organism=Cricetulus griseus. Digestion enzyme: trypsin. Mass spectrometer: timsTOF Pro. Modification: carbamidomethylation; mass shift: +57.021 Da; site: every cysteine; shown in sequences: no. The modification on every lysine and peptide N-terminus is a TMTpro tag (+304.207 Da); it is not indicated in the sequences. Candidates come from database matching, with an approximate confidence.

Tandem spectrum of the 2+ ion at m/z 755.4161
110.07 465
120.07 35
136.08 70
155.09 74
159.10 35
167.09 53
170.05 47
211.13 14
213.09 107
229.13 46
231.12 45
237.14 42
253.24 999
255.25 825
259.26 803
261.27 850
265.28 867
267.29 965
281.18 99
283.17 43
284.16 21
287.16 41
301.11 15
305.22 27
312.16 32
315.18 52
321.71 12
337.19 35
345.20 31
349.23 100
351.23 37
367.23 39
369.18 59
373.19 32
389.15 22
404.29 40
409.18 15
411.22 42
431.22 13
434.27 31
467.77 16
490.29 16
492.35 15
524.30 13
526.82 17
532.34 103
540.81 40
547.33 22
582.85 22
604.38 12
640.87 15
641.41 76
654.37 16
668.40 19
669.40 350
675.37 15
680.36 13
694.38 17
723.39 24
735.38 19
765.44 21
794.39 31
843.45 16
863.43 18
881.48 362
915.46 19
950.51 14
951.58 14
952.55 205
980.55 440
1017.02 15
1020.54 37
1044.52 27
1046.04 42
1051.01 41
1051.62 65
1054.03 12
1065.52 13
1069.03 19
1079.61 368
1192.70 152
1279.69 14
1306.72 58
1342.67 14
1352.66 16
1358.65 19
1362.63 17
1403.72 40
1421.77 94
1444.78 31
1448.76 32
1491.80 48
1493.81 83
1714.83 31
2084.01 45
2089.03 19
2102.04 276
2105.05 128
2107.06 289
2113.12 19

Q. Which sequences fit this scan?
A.
1. VAGHPDVVINNA, probability 0.99

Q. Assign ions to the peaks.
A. 110.07 [Imm-H]; 980.55 [b_7]; 1079.61 [b_8]; 881.48 [b_6]; 669.40 [b_4]; 952.55 [a_7]; 1192.70 [b_9]; 532.34 [b_3]; 641.41 [a_4]; 1051.62 [a_8]; 1306.72 [b_10]; 411.22 [internal PDVV]; 404.29 [b_1]; 301.11 [y_3-NH3]; 431.22 [y_4]

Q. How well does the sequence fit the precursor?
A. Taking 755.4209 as the calculated m/z, the error equals -6.3 ppm.

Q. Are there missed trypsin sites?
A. No missed cleavages.

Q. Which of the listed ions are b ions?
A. b1, b3, b4, b6, b7, b8, b9 and b10.